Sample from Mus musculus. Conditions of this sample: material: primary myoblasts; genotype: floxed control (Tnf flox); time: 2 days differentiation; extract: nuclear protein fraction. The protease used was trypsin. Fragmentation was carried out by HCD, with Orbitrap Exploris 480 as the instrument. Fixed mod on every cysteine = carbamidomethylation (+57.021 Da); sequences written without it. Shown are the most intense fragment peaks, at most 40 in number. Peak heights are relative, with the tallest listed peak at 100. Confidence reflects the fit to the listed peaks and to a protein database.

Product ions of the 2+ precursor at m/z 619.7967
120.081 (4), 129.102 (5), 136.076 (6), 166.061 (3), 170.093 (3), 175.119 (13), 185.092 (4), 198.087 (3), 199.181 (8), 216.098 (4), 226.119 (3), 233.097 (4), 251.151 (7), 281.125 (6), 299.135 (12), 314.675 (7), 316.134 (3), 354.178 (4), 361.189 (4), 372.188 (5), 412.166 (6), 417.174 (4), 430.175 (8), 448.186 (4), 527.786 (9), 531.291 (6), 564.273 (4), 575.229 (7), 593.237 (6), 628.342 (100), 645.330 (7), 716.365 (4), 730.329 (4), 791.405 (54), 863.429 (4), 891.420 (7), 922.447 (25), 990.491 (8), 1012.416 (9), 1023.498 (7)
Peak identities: 175.12 [y1] | 199.18 [a2] | 1012.42 [y8]
Candidates, best first: {"IIETETMMDR": "60%"}
Neutral mass: 1237.579 Da